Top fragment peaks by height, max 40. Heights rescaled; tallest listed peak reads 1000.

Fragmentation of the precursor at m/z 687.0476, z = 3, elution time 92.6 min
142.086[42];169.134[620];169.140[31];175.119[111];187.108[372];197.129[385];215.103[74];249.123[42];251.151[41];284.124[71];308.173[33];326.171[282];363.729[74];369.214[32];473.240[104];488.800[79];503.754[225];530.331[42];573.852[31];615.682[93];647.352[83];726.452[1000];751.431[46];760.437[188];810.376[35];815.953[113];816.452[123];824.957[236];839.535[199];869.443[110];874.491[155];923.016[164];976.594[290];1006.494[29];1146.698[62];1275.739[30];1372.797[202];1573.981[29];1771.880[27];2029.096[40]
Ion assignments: 175.119 y1, 530.331 y4, 726.452 y6, 363.729 y6++, 839.535 y7, 976.594 y8, 488.800 y8++, 1146.698 y10, 573.852 y10++, 1275.739 y11, 1372.797 y12, 760.437 y13++, 824.957 y14++, 874.491 y15++, 923.016 y16++, 615.682 y16+++, 215.103 b2, 751.431 y13-H2O++, 815.953 y14-H2O++, 187.108 a2, 169.134 int VP-CO, 197.129 int VP, 251.151 int LH, 284.124 int PEG, 308.173 int GLH, 326.171 int PVE, 473.240 int PVEF, 647.352 int PEGLHL, 816.452 y14-H2O++ isotope
Best candidate: DVPVEFPEGLHLPVILER [0.99]
PTMs: none; Molecular formula: C96H151N23O27; Monoisotopic mass: 2058.1150 Da; Mass error: +2.9 ppm; Bond coverage: 12 of 17; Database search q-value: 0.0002; Species: Candidatus Thiodictyon; Measured neutral mass: 2058.121 Da; Order not fixed by the main ion series: D1-V2, G9-L10, P13-V14, I15-E17

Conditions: In terms of species, the sample is from Candidatus Thiodictyon syntrophicum str. Cad16. Sample conditions: strain: Cad16T; genome: GCA_002813775.1; material: cells from in situ dialysis bag culture; medium: autotrophic Pfennig's medium II; setting: Lake Cadagno chemocline, in situ. Proteolytic enzyme: trypsin. The measurements used Q Exactive as the mass spectrometer and HCD for fragmentation.